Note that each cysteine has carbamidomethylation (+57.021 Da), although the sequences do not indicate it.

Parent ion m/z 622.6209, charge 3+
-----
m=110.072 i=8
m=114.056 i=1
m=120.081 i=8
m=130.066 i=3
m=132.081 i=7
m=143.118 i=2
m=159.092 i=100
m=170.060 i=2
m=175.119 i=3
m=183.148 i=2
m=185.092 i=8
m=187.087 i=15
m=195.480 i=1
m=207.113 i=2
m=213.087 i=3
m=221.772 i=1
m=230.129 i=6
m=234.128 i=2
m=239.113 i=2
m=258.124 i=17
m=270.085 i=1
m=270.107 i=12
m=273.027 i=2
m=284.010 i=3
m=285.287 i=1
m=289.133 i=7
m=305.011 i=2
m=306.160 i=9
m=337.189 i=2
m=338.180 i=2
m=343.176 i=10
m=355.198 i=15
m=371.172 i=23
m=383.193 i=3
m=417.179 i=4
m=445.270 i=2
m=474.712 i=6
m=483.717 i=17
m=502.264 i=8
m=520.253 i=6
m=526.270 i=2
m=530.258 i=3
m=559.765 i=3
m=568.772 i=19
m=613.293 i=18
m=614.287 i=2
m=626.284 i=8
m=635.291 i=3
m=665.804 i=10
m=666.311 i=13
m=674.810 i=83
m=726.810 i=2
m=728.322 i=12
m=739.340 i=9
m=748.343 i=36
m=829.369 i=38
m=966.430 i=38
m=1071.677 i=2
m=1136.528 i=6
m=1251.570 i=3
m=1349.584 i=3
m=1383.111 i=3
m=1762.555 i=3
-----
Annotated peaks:
- 110.072: immonium H
- 114.056: b1
- 120.081: immonium F
- 159.092: immonium W
- 175.119: y1
- 185.092: b2
- 213.087: internal PD
- 230.129: internal AW-28
- 239.113: internal HT
- 258.124: internal AW
- 270.107: internal PDG
- 338.180: y2
- 343.176: a3
- 371.172: b3
- 383.193: internal PDGI
- 417.179: internal FPDG
- 474.712: y8-18^2
- 483.717: y8^2
- 520.253: internal PDGIH
- 526.270: y4
- 559.765: y10-18^2
- 568.772: y10^2
- 613.293: y5
- 626.284: y11^2
- 665.804: y12-18^2
- 666.311: y12-18^2 iso1
- 674.810: y12^2
- 728.322: y6
- 739.340: y13-18^2
- 748.343: y13^2
- 829.369: y7
- 966.430: y8
- 1136.528: y10
- 1251.570: y11
Peptide matches: {"(ac)-AAWFPDGIHTDSSTYR": "high"}
Mods: acetylation on the N-terminus
Calculated mass: 1864.8380 Da
Species: Homo sapiens
Observed mass: 1864.841 Da

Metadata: The sample material stems from Homo sapiens. Acquired with HCD fragmentation.